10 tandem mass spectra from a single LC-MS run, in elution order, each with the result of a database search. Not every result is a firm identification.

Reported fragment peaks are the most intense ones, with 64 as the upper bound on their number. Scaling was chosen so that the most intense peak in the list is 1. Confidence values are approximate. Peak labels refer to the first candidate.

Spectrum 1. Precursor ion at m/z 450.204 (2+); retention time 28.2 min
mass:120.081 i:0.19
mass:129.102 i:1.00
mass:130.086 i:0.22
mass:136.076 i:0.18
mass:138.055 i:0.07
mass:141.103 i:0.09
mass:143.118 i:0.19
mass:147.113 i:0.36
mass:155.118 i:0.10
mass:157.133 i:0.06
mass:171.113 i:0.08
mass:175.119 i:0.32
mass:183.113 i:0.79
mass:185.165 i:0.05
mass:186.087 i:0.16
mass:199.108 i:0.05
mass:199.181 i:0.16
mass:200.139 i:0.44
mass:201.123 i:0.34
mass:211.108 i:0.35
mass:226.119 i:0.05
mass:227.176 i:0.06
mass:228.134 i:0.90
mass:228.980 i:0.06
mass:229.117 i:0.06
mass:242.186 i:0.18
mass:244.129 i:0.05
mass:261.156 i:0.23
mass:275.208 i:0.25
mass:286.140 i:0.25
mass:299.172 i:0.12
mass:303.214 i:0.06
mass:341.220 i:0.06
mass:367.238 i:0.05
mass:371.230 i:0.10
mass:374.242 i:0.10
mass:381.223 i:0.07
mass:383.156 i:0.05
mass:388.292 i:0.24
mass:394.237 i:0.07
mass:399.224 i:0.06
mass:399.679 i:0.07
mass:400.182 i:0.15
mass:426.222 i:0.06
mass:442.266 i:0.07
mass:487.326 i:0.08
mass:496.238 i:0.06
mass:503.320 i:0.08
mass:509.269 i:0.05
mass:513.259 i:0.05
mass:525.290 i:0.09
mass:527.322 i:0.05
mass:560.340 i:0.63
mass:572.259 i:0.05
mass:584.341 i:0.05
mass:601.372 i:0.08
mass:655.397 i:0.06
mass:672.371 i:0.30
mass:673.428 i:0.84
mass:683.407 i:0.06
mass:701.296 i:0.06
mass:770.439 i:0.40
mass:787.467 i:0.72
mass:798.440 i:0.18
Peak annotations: 147.113 y1, 572.259 y4, 701.296 y5, 399.679 y6 2+, 199.108 b2, 129.102 y1-H2O, 130.086 y1-NH3, 171.113 a2, 120.081 immonium F
Hits:
1. TPEFMM(+15.99)K 0.45
2. TPEFM(+15.99)MK 0.45
Too few site-determining ions to place the modification firmly.

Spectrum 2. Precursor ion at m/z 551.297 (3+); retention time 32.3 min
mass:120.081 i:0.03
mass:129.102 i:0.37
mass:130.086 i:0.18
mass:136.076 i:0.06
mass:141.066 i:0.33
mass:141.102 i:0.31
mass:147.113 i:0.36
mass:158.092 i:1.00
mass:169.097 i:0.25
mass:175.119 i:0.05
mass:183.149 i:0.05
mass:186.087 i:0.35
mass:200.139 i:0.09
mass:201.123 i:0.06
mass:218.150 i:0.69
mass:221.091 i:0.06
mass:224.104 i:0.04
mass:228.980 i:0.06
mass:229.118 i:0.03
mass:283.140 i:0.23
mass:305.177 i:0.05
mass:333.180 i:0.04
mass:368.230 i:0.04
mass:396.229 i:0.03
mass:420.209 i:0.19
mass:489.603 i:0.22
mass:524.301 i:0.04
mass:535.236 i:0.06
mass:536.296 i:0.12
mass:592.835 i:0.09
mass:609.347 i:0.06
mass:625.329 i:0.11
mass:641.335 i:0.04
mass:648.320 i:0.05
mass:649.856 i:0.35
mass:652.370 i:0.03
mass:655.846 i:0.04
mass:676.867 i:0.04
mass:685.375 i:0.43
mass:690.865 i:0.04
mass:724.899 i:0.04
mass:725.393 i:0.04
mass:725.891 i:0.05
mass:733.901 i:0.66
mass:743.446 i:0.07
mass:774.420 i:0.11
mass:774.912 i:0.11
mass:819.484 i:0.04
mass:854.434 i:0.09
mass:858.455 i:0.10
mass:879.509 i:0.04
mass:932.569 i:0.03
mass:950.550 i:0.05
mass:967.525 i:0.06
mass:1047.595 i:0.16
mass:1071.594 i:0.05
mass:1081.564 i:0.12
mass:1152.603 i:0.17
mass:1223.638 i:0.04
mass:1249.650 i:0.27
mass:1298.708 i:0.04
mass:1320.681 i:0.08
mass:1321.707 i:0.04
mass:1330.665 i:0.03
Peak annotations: 147.113 y1, 218.150 y2, 333.180 y3, 420.209 y4, 535.236 y5, 648.320 y6, 858.455 y8, 536.296 y10 2+, 592.835 y11 2+, 1298.708 y12, 649.856 y12 2+, 685.375 y13 2+, 733.901 y14 2+, 489.603 y14 3+, 186.087 b2, 283.140 b3, 129.102 y1-H2O, 130.086 y1-NH3, 200.139 y2-H2O, 201.123 y2-NH3, 676.867 y13-NH3 2+, 724.899 y14-H2O 2+, 725.393 y14-NH3 2+, 158.092 a2, 141.102 int(AP-CO), 169.097 int(AP), 229.118 int(LD), 609.347 int(PANLGR), 725.891 y14-NH3 2+ M+1
Hits:
1. NAPANLGRPILDSDAK 0.99

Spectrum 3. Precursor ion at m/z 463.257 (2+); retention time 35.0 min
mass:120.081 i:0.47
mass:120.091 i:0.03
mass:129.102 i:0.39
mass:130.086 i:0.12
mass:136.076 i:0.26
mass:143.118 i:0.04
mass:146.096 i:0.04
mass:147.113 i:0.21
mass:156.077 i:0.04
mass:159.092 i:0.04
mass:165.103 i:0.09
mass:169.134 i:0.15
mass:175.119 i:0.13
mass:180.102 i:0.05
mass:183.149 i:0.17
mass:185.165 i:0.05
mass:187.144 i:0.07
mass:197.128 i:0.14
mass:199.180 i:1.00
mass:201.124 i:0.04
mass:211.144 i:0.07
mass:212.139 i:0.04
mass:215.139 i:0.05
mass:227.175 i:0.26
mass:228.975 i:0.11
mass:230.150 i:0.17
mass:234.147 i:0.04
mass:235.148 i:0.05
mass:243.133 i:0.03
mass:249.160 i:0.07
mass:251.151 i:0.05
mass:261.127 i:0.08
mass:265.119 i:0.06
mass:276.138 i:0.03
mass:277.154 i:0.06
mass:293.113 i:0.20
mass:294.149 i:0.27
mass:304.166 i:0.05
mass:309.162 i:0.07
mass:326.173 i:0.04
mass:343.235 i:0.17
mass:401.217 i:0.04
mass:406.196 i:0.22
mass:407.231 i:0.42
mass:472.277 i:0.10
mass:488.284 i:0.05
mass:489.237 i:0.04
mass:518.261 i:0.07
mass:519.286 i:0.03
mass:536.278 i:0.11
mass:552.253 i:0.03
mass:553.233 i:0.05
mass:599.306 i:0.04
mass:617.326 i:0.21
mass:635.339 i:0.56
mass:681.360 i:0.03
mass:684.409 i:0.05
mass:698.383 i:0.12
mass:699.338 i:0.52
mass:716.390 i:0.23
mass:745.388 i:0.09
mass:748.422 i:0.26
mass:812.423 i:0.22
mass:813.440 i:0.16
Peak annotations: 147.113 y1, 294.149 y2, 407.231 y3, 536.278 y4, 699.338 y5, 812.423 y6, 227.175 b2, 519.286 b4, 129.102 y1-H2O, 130.086 y1-NH3, 230.150 y2-CH4SO, 276.138 y2-H2O, 343.235 y3-CH4SO, 472.277 y4-CH4SO, 518.261 y4-H2O, 635.339 y5-CH4SO, 748.422 y6-CH4SO, 199.180 a2, 406.196 int(LYE), 553.233 int(YELM(+15.99)), 136.076 immonium Y
Hits:
1. ILYELM(+15.99)K 0.99

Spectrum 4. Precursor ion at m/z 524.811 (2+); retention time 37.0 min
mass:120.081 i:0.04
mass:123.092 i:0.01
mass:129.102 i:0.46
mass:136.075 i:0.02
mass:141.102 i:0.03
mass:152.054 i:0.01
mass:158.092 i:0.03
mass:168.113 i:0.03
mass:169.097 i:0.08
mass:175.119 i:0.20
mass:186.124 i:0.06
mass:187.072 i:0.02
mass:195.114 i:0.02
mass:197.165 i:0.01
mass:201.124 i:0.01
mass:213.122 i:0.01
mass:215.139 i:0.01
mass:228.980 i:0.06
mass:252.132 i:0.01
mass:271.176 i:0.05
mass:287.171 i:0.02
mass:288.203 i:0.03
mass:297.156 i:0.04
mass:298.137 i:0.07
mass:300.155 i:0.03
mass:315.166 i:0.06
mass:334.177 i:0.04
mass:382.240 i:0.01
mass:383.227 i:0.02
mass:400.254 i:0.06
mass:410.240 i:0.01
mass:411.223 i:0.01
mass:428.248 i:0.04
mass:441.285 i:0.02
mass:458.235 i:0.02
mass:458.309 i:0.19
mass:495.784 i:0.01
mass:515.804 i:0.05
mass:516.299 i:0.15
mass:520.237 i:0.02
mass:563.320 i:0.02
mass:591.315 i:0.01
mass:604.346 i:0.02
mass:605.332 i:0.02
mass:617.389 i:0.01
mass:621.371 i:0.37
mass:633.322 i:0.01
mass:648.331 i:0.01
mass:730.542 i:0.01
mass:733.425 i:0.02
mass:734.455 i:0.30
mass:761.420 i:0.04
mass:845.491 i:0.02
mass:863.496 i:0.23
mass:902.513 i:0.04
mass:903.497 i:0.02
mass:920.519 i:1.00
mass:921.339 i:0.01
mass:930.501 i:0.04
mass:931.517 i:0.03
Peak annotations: 175.119 y1, 288.203 y2, 458.309 y4, 621.371 y5, 734.455 y6, 863.496 y7, 920.519 y8, 186.124 b2, 315.166 b3, 428.248 b4, 591.315 b5, 648.331 b6, 761.420 b7, 158.092 y1-NH3, 271.176 y2-NH3, 441.285 y4-NH3, 604.346 y5-NH3, 845.491 y7-H2O, 902.513 y8-H2O, 903.497 y8-NH3, 168.113 b2-H2O, 169.097 b2-NH3, 297.156 b3-H2O, 298.137 b3-NH3, 410.240 b4-H2O, 411.223 b4-NH3, 287.171 a3, 400.254 a4, 563.320 a5, 733.425 a7, 515.804 precursor-H2O 2+, 516.299 precursor-NH3 2+, 187.072 int(GE), 300.155 int(GEL), 334.177 int(LYG), 136.075 immonium Y
Hits:
1. KGELYGLLR 0.99

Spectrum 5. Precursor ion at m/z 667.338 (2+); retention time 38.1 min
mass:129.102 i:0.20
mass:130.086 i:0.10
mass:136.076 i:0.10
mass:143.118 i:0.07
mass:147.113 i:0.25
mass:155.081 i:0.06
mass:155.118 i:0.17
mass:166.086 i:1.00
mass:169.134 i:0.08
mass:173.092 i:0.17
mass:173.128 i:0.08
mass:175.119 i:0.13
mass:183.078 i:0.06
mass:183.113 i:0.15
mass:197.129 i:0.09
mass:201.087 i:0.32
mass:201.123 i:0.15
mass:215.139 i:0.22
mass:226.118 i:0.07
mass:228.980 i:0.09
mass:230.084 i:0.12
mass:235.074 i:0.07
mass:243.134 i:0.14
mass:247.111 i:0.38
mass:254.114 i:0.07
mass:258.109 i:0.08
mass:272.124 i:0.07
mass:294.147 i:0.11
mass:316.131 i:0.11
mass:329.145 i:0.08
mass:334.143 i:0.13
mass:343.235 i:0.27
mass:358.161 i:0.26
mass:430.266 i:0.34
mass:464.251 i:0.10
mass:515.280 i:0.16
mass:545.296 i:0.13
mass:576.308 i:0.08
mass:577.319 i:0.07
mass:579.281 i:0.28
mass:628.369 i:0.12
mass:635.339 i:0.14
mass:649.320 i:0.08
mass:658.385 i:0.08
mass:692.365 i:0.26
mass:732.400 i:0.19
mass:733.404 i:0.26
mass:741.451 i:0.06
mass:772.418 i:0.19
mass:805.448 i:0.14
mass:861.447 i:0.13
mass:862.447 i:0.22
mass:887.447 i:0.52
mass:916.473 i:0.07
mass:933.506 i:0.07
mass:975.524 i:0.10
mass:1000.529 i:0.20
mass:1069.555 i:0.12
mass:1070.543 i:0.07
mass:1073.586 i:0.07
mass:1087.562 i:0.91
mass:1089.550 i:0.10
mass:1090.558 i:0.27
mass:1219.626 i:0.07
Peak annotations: 147.113 y1, 294.147 y2, 464.251 y4, 933.506 y8, 201.087 b2, 272.124 b3, 129.102 y1-H2O, 130.086 y1-NH3, 343.235 y3-CH4SO, 916.473 y8-NH3, 183.078 b2-H2O, 254.114 b3-H2O, 173.092 a2, 635.339 precursor-CH4SO 2+
Hits:
1. EAAEEILNGLM(+15.99)K 0.90

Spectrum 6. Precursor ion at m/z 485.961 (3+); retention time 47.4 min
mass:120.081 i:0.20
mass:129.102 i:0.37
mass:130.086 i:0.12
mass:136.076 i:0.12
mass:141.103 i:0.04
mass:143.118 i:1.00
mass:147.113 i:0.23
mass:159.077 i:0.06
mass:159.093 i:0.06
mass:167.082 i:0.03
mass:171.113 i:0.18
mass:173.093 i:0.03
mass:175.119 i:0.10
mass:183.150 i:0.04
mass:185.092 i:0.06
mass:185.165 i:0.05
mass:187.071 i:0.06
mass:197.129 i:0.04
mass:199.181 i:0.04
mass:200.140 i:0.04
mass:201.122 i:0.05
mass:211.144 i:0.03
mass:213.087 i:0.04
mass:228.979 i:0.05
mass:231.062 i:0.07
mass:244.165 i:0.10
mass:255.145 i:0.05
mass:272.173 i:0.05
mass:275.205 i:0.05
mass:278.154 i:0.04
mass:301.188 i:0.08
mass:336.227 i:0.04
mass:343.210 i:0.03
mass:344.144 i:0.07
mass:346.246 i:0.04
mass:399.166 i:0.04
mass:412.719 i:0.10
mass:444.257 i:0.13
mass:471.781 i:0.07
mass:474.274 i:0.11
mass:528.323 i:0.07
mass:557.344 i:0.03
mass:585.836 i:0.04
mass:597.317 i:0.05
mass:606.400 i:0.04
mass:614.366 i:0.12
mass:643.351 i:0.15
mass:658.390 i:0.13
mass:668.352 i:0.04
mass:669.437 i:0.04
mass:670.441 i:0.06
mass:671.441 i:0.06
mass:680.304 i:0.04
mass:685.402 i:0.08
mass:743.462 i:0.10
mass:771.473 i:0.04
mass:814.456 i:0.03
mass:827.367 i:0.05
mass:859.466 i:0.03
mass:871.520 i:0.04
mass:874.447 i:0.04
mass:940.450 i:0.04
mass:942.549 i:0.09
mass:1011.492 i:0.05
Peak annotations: 175.119 y1, 272.173 y2, 343.210 y3, 444.257 y4, 557.344 y5, 614.366 y6, 685.402 y7, 658.390 b6, 771.473 b7, 255.145 y2-NH3, 211.144 b4-NH3 2+, 136.076 immonium Y
Hits:
1. KPIVGYIAGLTAPR 0.99
Apparently also in the isolation window: GIDDIAQHFLAKK (3+), giving 147.113 y1, 171.113 b2, 346.246 y3, 606.400 y5, 743.462 y6, 871.520 y7, 942.549 y8

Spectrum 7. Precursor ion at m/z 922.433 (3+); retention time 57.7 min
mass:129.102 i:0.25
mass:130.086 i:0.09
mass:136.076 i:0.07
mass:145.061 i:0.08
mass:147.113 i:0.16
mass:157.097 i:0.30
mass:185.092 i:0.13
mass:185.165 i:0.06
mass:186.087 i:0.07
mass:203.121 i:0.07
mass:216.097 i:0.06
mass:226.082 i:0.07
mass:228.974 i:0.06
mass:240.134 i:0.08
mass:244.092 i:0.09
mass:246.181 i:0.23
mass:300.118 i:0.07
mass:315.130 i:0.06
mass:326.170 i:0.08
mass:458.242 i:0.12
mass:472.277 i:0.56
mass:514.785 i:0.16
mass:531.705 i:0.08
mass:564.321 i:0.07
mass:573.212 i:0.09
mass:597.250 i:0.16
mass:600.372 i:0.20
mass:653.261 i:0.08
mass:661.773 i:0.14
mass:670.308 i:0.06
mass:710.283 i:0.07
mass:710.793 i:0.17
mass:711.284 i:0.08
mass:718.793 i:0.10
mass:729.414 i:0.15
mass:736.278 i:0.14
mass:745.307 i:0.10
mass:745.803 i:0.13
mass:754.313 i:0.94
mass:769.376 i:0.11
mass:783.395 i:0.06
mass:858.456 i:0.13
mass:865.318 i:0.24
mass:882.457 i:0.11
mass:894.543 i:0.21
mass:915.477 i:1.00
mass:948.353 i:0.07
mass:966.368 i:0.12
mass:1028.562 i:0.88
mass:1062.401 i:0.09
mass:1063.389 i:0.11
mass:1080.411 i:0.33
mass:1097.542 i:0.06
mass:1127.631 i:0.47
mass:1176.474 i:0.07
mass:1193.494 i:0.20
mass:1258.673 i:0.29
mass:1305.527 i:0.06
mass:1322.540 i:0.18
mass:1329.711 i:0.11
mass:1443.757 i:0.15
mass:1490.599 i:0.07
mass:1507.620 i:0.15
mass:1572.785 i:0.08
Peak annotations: 147.113 y1, 246.181 y2, 472.277 y4, 600.372 y5, 729.414 y6, 858.456 y7, 915.477 y8, 458.242 y8 2+, 1028.562 y9, 514.785 y9 2+, 1127.631 y10, 564.321 y10 2+, 1258.673 y11, 1329.711 y12, 1443.757 y13, 1572.785 y14, 185.092 b2, 300.118 b3, 573.212 b6, 736.278 b7, 865.318 b8, 966.368 b9, 1080.411 b10, 1193.494 b11, 1322.540 b12, 1507.620 b14, 129.102 y1-H2O, 130.086 y1-NH3, 948.353 b9-H2O, 1062.401 b10-H2O, 1063.389 b10-NH3, 1176.474 b11-NH3, 1490.599 b14-NH3, 157.097 a2, 145.061 int(GS), 186.087 int(NA), 216.097 int(TN), 226.082 int(EN-H2O), 244.092 int(EN), 315.130 int(ENA), 326.170 int(PEV), 136.076 immonium Y
Hits:
1. PSDGSEYETNLENAMVIGEEKPEVK 0.40
2. SPDGSEYETNLENAMVIGEEKPEVK 0.35
These differ by one swap of neighbours.

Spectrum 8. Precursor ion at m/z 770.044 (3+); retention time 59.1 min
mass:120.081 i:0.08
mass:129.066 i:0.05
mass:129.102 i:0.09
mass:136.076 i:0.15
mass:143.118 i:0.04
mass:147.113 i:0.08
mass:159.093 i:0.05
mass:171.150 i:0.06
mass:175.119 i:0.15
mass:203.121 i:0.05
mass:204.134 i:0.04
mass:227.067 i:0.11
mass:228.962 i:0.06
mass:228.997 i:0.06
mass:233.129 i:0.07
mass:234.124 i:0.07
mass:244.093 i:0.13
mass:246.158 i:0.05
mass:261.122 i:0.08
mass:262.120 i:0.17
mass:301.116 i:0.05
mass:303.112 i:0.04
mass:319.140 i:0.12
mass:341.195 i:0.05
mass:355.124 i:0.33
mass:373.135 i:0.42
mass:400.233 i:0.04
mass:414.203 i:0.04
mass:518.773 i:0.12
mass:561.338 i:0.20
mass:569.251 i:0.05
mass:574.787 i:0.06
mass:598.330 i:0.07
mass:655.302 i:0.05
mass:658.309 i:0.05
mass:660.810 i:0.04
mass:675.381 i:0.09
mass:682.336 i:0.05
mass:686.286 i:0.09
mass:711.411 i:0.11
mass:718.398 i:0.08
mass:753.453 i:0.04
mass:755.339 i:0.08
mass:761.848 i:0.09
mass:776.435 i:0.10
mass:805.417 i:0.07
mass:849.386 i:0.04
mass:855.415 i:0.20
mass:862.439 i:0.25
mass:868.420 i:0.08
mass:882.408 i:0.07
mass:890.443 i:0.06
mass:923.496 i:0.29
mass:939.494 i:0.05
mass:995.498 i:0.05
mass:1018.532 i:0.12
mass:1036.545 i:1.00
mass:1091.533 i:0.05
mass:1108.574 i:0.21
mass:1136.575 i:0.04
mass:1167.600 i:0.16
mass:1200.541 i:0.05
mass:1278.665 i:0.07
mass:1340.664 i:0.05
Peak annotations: 175.119 y1, 805.417 y8, 862.439 y9, 1018.532 y11, 849.386 b7, 136.076 immonium Y, 159.093 immonium W
Hits:
1. YTDSPVWIEAQGVGSGTANLSR 0.90
Apparently also in the isolation window: EDQMPYTNPFGLK (2+), giving 147.113 y1, 373.135 b3, 561.338 y5, 675.381 y6, 776.435 y7, 939.494 y8, 1036.545 y9

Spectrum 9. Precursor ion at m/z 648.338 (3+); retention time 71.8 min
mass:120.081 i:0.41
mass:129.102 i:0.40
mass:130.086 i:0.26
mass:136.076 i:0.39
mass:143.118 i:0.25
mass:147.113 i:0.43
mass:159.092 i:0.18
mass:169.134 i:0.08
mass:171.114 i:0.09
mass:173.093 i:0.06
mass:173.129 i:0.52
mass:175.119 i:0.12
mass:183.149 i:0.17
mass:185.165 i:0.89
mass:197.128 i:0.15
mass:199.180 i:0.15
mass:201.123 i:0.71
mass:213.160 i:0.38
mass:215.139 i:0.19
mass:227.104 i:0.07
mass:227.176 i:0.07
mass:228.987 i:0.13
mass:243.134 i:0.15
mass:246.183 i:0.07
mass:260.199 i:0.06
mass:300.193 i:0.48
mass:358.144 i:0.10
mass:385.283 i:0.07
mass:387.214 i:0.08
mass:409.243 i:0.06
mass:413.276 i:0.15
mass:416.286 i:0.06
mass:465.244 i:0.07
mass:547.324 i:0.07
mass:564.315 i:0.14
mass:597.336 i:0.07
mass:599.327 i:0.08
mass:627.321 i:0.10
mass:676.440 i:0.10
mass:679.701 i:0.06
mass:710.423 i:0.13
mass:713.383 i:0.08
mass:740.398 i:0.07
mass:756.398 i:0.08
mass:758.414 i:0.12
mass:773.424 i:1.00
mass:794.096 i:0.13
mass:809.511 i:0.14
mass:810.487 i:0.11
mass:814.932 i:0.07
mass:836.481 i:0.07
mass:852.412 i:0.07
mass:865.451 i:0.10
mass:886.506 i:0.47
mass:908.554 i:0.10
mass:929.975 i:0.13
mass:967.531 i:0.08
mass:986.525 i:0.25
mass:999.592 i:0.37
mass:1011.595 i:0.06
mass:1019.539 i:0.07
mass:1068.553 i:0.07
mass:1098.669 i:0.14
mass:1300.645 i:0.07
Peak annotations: 147.113 y1, 246.183 y2, 173.129 y3 2+, 597.336 y5, 710.423 y6, 908.554 y8, 129.102 y1-H2O, 130.086 y1-NH3
Hits:
1. MDM(+15.99)LIDQTAVVIDHVVK 0.75
2. M(+15.99)DMLIDQTAVVIDHVVK 0.10
Too few site-determining ions to place the modification firmly.

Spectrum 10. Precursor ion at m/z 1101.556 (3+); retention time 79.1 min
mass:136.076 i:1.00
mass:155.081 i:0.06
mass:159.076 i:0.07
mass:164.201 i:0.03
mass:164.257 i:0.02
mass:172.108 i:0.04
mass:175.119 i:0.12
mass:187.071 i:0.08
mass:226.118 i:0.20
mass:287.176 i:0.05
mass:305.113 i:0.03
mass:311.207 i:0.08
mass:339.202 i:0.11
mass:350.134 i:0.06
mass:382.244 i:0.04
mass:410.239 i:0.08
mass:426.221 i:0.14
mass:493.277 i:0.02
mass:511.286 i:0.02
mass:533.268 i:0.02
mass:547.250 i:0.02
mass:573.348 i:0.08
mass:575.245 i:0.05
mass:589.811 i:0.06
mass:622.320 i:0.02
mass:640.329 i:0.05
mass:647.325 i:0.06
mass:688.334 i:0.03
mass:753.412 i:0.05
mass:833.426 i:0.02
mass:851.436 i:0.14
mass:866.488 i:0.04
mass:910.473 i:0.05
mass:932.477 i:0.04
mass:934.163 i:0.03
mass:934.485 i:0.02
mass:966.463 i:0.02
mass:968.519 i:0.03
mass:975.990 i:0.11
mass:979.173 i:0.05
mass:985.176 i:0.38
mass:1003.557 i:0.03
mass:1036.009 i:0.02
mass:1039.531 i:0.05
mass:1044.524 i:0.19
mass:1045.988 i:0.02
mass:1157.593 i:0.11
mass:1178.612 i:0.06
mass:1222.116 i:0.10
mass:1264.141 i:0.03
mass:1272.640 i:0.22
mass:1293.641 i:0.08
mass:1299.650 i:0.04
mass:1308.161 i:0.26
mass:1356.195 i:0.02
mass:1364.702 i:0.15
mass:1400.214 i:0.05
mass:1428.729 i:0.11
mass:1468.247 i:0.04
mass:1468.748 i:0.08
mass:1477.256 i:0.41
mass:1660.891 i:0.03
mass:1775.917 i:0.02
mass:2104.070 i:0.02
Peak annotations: 175.119 y1, 573.348 y4, 287.176 y4 2+, 851.436 y6, 426.221 y6 2+, 966.463 y7, 533.268 y8 2+, 1178.612 y9, 589.811 y9 2+, 1293.641 y10, 647.325 y10 2+, 932.477 y16 2+, 975.990 y17 2+, 1044.524 y18 2+, 1157.593 y20 2+, 1222.116 y21 2+, 1272.640 y22 2+, 1364.702 y24 2+, 1400.214 y25 2+, 1428.729 y26 2+, 1477.256 y27 2+, 985.176 y27 3+, 1039.531 y28 3+, 187.071 b2, 350.134 b3, 575.245 b6, 688.334 b7, 833.426 y6-H2O, 1036.009 y18-NH3 2+, 1264.141 y22-NH3 2+, 1299.650 y23-NH3 2+, 1356.195 y24-NH3 2+, 1468.247 y27-H2O 2+, 1468.748 y27-NH3 2+, 159.076 a2, 547.250 a6, 155.081 int(PG), 226.118 int(PGA), 339.202 int(PGAL), 410.239 int(PGALA), 493.277 int(EILH), 511.286 int(PGALAT), 136.076 immonium Y
Hits:
1. DAYPGALATEILHSASLALDDIVDYDEIRR 0.99

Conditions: The sample: organism: Metallosphaera javensis; material: whole cells; treatment: none (host monoculture). Digestion was done with trypsin. Peptides were fragmented with HCD and the spectra were recorded on Orbitrap Exploris 480.